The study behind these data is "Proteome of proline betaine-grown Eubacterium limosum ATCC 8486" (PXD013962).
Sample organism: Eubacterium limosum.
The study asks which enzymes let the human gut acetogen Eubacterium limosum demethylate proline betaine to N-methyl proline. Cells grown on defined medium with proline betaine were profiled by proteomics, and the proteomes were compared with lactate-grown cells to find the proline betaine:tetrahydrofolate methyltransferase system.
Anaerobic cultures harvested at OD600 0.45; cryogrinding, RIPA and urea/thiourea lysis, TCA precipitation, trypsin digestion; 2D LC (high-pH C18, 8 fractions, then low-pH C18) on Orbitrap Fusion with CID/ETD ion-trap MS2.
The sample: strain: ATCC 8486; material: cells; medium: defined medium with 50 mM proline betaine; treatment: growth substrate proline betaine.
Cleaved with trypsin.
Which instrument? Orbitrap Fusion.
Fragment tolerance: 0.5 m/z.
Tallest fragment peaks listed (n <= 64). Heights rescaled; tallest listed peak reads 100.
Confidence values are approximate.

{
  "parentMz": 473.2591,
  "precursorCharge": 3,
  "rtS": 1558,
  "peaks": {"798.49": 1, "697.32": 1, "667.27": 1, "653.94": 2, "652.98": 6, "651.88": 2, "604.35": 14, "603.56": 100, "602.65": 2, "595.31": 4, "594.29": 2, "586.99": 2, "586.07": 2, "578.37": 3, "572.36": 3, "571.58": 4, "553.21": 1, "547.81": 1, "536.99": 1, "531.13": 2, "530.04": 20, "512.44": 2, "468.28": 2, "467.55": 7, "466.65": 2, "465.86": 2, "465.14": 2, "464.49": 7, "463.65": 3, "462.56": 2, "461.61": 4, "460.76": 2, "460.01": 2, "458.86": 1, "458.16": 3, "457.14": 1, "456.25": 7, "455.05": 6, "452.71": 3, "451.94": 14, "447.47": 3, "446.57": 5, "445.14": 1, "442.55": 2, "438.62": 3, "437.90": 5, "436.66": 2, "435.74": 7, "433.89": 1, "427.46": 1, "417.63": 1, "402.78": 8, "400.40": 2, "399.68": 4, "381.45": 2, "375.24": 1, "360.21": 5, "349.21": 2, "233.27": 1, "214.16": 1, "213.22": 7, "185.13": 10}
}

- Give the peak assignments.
  349.21 y6++; 399.68 y7++; 530.04 y9++; 603.56 y10++; 402.78 y10+++; 652.98 y11++; 213.22 b2+; 360.21 b3+; 185.13 a2+

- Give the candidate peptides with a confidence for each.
  LVM[+15.9949]LFTGQHSIR - 99%

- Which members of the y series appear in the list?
  y6, y7, y9, y10 and y11.